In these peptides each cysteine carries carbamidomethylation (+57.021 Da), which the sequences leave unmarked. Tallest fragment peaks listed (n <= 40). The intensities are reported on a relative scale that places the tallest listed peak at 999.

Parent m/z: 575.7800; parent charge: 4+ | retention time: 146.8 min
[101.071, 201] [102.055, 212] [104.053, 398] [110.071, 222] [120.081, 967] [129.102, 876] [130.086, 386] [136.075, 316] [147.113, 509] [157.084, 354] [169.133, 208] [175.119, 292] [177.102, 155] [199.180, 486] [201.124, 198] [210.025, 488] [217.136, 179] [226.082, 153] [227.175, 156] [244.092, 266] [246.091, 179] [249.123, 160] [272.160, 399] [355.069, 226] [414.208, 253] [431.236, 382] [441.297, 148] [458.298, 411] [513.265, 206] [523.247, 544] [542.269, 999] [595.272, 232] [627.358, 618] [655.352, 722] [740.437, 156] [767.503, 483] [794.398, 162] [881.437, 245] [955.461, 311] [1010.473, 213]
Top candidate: RGEAQLLMNEFESAKGDFEK via the M+1 peak, 0.65; or RGEAQLLMN(+0.98)EFESAKGDFEK, 0.20
The extra dalton could be deamidation or an isotope peak.
From protein: Peptidyl-prolyl cis-trans isomerase FKBP5 (FKBP5, Q13451) | Position in protein: 357-376
Assignments (first sequence): 101.07 -> immonium Q, 102.06 -> immonium E, 104.05 -> immonium M, 120.08 -> immonium F, 129.10 -> y1-H2O, 130.09 -> y1-NH3, 147.11 -> y1, 414.21 -> b4, 542.27 -> b5, 595.27 -> y5, 627.36 -> a6, 655.35 -> b6, 794.40 -> y7, 881.44 -> y8, 1010.47 -> y9

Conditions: The origin of the sample is Homo sapiens. The sample: material: peripheral blood mononuclear cells; treatment: untreated control; extract: cytoplasmic proteins; method: LC-MS/MS, Q Exactive. Peptides were produced with trypsin as the protease. Spectra were acquired by HCD fragmentation.